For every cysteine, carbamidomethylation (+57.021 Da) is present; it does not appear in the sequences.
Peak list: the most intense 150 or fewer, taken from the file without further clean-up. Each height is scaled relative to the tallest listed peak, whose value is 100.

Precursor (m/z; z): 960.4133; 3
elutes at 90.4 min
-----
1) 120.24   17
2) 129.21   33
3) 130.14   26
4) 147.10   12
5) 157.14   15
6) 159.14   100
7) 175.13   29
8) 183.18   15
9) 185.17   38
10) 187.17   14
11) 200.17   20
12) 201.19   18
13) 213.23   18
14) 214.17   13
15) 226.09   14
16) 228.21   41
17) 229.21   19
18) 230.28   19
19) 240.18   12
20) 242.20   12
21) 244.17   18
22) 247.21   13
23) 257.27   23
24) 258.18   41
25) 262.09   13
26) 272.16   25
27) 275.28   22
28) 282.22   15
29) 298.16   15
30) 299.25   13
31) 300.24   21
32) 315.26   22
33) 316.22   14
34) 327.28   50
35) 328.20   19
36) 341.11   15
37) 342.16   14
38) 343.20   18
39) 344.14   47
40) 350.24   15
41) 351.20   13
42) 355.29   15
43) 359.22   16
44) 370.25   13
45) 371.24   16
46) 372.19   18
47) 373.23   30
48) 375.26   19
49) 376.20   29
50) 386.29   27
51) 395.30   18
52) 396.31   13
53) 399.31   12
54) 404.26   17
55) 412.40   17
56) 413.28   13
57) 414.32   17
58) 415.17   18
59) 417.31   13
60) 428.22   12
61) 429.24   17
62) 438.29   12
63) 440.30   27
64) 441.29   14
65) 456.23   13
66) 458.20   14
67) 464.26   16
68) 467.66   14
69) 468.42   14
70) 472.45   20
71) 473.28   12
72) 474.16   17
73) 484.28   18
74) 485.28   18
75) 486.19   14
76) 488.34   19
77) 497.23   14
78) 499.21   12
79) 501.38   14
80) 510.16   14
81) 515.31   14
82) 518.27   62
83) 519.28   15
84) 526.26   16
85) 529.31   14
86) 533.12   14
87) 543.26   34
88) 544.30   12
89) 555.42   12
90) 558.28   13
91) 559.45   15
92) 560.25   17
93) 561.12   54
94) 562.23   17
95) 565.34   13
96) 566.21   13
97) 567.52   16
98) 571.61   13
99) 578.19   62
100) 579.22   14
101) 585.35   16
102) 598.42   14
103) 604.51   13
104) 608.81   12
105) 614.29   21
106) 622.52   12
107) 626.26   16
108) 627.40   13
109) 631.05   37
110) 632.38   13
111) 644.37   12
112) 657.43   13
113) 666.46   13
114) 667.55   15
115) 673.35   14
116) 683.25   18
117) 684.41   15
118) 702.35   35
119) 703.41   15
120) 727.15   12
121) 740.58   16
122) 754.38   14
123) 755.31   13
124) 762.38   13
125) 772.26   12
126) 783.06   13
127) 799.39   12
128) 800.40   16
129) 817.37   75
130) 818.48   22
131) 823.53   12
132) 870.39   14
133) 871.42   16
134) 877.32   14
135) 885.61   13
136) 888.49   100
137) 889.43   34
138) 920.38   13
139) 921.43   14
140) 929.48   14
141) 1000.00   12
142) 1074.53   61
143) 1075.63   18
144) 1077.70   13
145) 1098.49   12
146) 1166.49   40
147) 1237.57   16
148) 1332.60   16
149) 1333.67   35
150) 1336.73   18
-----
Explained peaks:
- 147.10: y1
- 404.26: y3
- 518.27: y4
- 702.35: y6
- 817.37: y7
- 888.49: y8
- 1074.53: y9
- 578.19: b5
- 877.32: b8
- 129.21: y1-H2O
- 258.18: y2-NH3
- 614.29: y5-NH3
- 799.39: y7-H2O
- 800.40: y7-NH3
- 871.42: y8-NH3 or y16-H2O^2
- 159.14: Imm-W
- 519.28: y4 13C
- 579.22: b5 13C
- 703.41: y6 13C
- 818.48: y7 13C
- 889.43: y8 13C
- 1075.63: y9 13C
ID: SDM(ox)NNPSDENTGALDDLWADALNEQK
How sure: probable
Modified residues: oxidation on M3
Error: -0.6 ppm
Intensity explained: 26%
Precursor neutral mass: 2878.218 Da

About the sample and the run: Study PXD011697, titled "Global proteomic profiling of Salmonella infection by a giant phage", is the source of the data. Species of origin: Salmonella phage SPN3US. The sample: material: cells; medium: M9CA medium with glucose. The digesting enzyme was trypsin. Mass spectrometer: Orbitrap Fusion Lumos. MS2 resolution: low (0.5 m/z tolerance).